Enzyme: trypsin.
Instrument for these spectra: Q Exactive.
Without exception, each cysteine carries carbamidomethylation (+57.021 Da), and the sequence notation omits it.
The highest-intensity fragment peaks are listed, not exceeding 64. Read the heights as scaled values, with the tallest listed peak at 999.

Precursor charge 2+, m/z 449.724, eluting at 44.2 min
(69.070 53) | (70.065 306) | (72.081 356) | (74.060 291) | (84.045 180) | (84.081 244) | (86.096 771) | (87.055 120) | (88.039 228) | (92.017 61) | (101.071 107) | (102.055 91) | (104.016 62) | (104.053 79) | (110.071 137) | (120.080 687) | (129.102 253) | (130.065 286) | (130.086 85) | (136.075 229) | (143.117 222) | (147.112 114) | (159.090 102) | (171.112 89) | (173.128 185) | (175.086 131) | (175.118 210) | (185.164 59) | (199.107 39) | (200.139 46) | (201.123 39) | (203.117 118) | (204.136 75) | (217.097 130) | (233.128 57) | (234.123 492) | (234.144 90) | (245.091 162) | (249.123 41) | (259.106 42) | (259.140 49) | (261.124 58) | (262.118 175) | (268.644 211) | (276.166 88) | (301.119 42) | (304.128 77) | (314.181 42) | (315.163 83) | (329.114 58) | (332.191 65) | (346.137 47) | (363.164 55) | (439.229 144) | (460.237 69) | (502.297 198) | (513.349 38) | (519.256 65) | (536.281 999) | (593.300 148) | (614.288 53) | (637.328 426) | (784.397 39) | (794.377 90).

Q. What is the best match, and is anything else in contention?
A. NFTPYTR
Confidence in the match: confident

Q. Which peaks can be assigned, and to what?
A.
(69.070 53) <unassigned> | (70.065 306) <imm P> | (72.081 356) <unassigned> | (74.060 291) <imm T> | (84.045 180) <unassigned> | (84.081 244) <unassigned> | (86.096 771) <unassigned> | (87.055 120) <a1+> | (88.039 228) <unassigned> | (92.017 61) <unassigned> | (101.071 107) <unassigned> | (102.055 91) <unassigned> | (104.016 62) <unassigned> | (104.053 79) <unassigned> | (110.071 137) <unassigned> | (120.080 687) <imm F> | (129.102 253) <unassigned> | (130.065 286) <unassigned> | (130.086 85) <unassigned> | (136.075 229) <imm Y> | (143.117 222) <unassigned> | (147.112 114) <unassigned> | (159.090 102) <unassigned> | (171.112 89) <internal-TP-CO> | (173.128 185) <unassigned> | (175.086 131) <unassigned> | (175.118 210) <y1+> | (185.164 59) <unassigned> | (199.107 39) <internal-TP> | (200.139 46) <unassigned> | (201.123 39) <unassigned> | (203.117 118) <unassigned> | (204.136 75) <unassigned> | (217.097 130) <unassigned> | (233.128 57) <internal-PY-CO> | (234.123 492) <a2+> | (234.144 90) <unassigned> | (245.091 162) <b2-NH3+> | (249.123 41) <internal-FT> | (259.106 42) <unassigned> | (259.140 49) <y2-NH3+> | (261.124 58) <internal-PY> | (262.118 175) <b2+> | (268.644 211) <y4++> | (276.166 88) <y2+> | (301.119 42) <unassigned> | (304.128 77) <unassigned> | (314.181 42) <unassigned> | (315.163 83) <unassigned> | (329.114 58) <unassigned> | (332.191 65) <unassigned> | (346.137 47) <b3-NH3+> | (363.164 55) <b3+> | (439.229 144) <y3+> | (460.237 69) <unassigned> | (502.297 198) <unassigned> | (513.349 38) <unassigned> | (519.256 65) <y4-NH3+> | (536.281 999) <y4+> | (593.300 148) <unassigned> | (614.288 53) <unassigned> | (637.328 426) <y5+> | (784.397 39) <y6+> | (794.377 90) <unassigned>.

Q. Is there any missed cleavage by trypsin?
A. Zero missed sites.

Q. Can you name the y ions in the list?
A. y1, y2, y3, y4, y5 and y6.

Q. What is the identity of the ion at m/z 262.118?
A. The m/z 262.118 peak is b2+, meaning the first 2 residues (NF), charge 1+.

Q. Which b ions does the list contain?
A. b2 and b3.